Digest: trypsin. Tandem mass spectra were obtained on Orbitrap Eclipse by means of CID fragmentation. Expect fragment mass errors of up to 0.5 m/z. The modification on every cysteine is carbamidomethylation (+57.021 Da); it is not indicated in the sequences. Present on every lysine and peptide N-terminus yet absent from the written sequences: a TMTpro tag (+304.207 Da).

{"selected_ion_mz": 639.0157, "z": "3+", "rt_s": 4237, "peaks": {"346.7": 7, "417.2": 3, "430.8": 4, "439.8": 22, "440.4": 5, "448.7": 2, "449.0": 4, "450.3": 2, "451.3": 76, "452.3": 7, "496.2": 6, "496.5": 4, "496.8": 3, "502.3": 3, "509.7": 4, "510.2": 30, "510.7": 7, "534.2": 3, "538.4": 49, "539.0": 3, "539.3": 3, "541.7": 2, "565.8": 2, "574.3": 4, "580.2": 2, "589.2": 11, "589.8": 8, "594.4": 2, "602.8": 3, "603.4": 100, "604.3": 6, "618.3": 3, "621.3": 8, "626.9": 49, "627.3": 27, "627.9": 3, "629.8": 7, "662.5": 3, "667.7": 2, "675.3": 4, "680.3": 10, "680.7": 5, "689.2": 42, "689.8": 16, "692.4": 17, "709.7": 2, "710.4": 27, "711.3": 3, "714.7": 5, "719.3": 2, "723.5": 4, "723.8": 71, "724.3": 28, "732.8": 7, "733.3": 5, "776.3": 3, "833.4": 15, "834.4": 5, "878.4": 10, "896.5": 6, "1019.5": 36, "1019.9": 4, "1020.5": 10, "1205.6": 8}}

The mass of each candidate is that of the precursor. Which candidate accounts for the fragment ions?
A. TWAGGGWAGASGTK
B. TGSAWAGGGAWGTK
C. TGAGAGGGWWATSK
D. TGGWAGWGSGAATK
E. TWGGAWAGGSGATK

Answer: C

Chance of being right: 99%
Matched peaks:
  451.3 y1
  538.4 y2
  710.4 y4
  896.5 y5
  627.3 y9 2+
  534.2 b3
  662.5 b5
  719.3 b6
  833.4 b8
  417.2 b8 2+
  1019.5 b9
  510.2 b9 2+
  1205.6 b10
  603.4 b10 2+
  689.2 b12 2+
  732.8 b13 2+
  621.3 y3-H2O
  692.4 y4-H2O
  878.4 y5-H2O
  589.8 y8-H2O 2+
  680.3 b12-H2O 2+
  723.8 b13-H2O 2+
  452.3 y1 M+1
  711.3 y4 M+1
  834.4 b8 M+1